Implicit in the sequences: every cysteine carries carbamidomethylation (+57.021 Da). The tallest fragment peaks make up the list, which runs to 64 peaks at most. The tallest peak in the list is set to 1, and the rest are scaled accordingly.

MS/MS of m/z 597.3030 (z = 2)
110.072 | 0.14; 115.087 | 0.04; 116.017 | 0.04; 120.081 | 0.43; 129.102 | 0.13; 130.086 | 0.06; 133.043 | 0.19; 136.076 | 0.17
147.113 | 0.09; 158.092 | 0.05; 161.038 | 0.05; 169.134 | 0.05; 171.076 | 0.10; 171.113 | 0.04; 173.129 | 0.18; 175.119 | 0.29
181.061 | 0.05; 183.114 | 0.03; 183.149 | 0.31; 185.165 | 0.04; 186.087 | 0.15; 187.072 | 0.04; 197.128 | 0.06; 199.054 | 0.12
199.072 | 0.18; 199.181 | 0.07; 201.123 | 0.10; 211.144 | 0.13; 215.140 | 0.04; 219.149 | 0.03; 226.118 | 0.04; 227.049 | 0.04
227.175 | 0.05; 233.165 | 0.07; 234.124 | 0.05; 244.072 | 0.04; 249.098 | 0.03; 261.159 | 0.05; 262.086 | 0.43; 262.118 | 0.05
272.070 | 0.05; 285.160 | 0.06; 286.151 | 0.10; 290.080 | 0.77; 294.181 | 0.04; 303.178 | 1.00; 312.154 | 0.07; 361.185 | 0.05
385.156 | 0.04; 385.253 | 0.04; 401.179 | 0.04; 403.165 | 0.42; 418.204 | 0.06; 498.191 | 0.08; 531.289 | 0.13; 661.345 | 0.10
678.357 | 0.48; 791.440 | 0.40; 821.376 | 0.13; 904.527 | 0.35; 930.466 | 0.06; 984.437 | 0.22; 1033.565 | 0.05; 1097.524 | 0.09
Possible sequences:
1. CELLFLDQR 0.99
Mods: only the fixed ones; Molecular formula: C52H84N14O16S; Precursor mass error: +0.3 ppm; Precursor neutral mass: 1192.591 Da; Order taken from the database: none
Marked peaks:
immonium F: 120.081
a1: 133.043
y1-NH3: 158.092
y1: 175.119
LL-CO internal: 199.181
LL internal: 227.175
LF-CO internal: 233.165
LF internal: 261.159
a2: 262.086
b2-H2O: 272.070
y2-NH3: 286.151
b2: 290.080
y2: 303.178
b3-H2O: 385.156
y3-NH3: 401.179
b3: 403.165
y3: 418.204
y4: 531.289
y5: 678.357
y6: 791.440
y7: 904.527
y8: 1033.565

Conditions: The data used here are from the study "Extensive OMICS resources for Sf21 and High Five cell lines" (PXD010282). Species in the dataset: Spodoptera frugiperda and Trichoplusia ni. Sample conditions: strain: Sf21; material: cells; extract: tryptic peptides, high pH reversed-phase prefractionated; method: MaxQuant Andromeda peak list, HCD FTMS. The enzyme used for digestion was trypsin. Processing: isotope clusters collapsed and converted to charge 1; other peaks left as measured.